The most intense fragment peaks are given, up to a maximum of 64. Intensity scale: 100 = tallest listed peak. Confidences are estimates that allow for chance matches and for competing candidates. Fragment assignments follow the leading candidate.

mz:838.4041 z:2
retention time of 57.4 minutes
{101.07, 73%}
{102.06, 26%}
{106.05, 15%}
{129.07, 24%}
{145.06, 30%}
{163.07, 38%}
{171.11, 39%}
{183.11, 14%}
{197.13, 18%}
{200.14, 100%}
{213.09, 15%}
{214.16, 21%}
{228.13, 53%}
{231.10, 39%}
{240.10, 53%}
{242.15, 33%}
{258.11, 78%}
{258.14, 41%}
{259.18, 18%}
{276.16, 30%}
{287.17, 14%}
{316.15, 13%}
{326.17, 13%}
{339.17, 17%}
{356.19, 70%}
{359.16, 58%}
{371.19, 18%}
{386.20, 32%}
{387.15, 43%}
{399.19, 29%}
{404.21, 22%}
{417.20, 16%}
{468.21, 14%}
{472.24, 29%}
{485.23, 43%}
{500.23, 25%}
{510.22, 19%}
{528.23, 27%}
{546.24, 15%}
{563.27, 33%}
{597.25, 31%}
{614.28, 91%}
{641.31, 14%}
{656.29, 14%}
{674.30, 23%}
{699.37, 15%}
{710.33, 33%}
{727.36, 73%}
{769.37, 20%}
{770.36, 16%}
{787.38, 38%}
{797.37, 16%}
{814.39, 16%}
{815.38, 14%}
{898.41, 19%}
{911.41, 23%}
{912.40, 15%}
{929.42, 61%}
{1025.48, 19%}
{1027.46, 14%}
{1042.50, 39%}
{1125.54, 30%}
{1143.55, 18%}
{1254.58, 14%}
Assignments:
106.05 → y1 +S
163.07 → y2 +G
276.16 → y3 +L
404.21 → y4 +Q
228.13 → b2 +NL
356.19 → b3 +Q
485.23 → b4 +E
614.28 → b5 +E
727.36 → b6 +I
814.39 → b7 +S
929.42 → b8 +D
1042.50 → b9 +L
1143.55 → b10 +T
145.06 → y2-H2O
258.14 → y3-H2O
386.20 → y4-H2O
339.17 → b3-NH3
468.21 → b4-NH3
597.25 → b5-NH3
710.33 → b6-NH3
797.37 → b7-NH3
911.41 → b8-H2O
912.40 → b8-NH3
1025.48 → b9-NH3
1125.54 → b10-H2O
1254.58 → b11-H2O
200.14 → a2
699.37 → a6
171.11 → internal LG
213.09 → internal TE-H2O
214.16 → internal LQ-CO
231.10 → internal TE
240.10 → internal QE-H2O
242.15 → internal LQ
258.11 → internal QE
316.15 → internal ISD
359.16 → internal TEQ
371.19 → internal LQE
387.15 → internal QEE
417.20 → internal SDLT
472.24 → internal LTEQ
500.23 → internal LQEE
101.07 → imm(Q)
102.06 → imm(E)
Interpretation: NLQEEISDLTEQLGS - secure, 99%
Modifications: none
Chemical formula: C69H114N18O30
Theoretical neutral mass: 1674.7948 Da
Precursor error: -0.7 ppm
Protein: Myosin-7 (MYH7, P12883)
Protein positions: 1504-1518
Taxon: Homo sapiens
Peptide ends: one end was not made by the enzyme
Order not shown by the fragments: N1-L2

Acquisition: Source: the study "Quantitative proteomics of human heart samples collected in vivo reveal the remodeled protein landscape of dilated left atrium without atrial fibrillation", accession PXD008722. The sample was sourced from Homo sapiens. Conditions of this sample: material: right atrium biopsy; clinical group: mitral valve regurgitation; fraction: 1. Peptides were generated by digestion with trypsin. Mass spectrometer Q Exactive, fragmentation HCD.